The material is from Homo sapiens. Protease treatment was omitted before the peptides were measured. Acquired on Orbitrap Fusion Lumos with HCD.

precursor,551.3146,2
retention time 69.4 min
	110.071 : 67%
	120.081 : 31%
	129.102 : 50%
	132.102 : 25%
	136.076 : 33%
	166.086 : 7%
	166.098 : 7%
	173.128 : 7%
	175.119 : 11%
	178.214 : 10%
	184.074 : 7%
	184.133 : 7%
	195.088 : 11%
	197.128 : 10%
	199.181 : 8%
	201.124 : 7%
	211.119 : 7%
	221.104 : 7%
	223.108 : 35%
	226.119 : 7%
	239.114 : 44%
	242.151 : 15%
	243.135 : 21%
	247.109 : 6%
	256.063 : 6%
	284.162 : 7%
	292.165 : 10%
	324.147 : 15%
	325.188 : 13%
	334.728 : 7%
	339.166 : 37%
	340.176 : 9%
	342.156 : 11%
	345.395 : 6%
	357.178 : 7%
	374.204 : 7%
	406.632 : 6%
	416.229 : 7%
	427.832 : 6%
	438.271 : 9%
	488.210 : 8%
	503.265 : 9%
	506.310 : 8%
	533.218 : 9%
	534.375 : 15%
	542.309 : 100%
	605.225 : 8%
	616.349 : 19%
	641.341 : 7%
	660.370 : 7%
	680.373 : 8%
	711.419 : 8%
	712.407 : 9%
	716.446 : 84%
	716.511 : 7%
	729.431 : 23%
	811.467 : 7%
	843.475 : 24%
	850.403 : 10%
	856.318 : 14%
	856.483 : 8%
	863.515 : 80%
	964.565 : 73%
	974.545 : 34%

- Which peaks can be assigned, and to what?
  110.071,imm(H)
120.081,imm(F)
175.119,y1
211.119,a2
221.104,b2-18
239.114,b2
506.310,y4
542.309,precursor-18^2+
716.446,y6
863.515,y7
964.565,y8

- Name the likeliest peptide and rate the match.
  HTFPLFAIR
How sure: confident